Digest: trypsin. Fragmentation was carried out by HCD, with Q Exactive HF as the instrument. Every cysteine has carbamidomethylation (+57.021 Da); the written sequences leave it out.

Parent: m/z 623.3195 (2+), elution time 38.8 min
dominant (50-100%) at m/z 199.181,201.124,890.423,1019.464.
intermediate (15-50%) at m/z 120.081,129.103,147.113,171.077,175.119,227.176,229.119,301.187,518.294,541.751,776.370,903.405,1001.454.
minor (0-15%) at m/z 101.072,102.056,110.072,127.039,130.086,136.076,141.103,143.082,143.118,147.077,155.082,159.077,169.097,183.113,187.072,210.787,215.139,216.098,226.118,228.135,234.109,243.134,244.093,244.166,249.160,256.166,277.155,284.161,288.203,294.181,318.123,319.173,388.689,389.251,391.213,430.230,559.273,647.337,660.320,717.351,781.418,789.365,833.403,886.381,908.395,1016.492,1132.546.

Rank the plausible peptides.
LLEGGEEETLR (confident)

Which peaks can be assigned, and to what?
102.056 E immonium
159.077 int(EG-CO)
175.119 y1
187.072 int(EG)
199.181 a2
215.139 int(TL)
227.176 b2
243.134 int(LE)
244.093 int(EGG)
288.203 y2
388.689 y6(2+)
389.251 y3
518.294 y4
647.337 y5
833.403 y7
890.423 y8
1001.454 y9-H2O
1019.464 y9
1132.546 y10